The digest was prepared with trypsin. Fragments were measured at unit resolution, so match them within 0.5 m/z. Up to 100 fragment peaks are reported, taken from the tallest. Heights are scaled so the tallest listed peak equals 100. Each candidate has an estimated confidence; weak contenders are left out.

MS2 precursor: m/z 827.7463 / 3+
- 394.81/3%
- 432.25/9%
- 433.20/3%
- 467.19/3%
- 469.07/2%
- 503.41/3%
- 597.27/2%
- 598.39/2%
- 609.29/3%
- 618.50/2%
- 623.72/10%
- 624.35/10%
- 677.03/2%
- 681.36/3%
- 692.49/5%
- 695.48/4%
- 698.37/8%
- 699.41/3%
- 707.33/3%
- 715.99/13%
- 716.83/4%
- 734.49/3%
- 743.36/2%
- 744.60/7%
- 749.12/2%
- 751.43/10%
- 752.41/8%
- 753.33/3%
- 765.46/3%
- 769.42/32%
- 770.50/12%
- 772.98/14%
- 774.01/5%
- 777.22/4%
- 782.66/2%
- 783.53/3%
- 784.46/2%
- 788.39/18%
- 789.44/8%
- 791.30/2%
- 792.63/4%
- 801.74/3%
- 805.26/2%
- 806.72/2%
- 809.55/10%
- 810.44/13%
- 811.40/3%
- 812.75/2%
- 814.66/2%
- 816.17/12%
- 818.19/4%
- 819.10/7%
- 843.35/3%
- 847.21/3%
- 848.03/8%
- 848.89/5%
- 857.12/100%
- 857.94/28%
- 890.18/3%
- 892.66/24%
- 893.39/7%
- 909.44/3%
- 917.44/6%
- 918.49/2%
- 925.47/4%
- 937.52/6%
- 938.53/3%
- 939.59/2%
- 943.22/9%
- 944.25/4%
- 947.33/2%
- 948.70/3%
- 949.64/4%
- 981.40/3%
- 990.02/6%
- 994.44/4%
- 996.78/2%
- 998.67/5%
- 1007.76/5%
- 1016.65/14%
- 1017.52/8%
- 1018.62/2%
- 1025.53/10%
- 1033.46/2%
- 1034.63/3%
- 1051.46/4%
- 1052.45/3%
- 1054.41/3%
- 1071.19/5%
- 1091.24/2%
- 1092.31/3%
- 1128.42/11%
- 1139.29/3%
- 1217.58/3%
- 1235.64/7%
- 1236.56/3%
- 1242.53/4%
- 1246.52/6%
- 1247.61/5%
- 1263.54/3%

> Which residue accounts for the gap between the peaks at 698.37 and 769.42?
Gap 71.05: alanine (A), residue mass 71.04.

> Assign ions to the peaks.
432.25: y4 | 503.41: y5 | 788.39: y8 | 917.44: y9 | 1246.52: y12 | 623.72: y12²⁺ | 715.99: y14²⁺ | 772.98: y16²⁺ | 857.12: y18²⁺ | 892.66: y19²⁺ | 943.22: y20²⁺ | 597.27: b5 | 698.37: b6 | 769.42: b7 | 994.44: b10 | 1051.46: b11 | 1235.64: b13 | 1025.53: b21²⁺ | 751.43: b7-H2O | 1016.65: b21-H2O²⁺ | 433.20: y4 iso1 | 699.41: b6 iso1 | 770.50: b7 iso1 | 789.44: y8 iso1 | 918.49: y9 iso1 | 1052.45: b11 iso1 | 1236.56: b13 iso1 | 1247.61: y12 iso1

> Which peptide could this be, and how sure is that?
VLQQQTAPAGGPSPMTEPTSAPSTK
Match probability: 0.99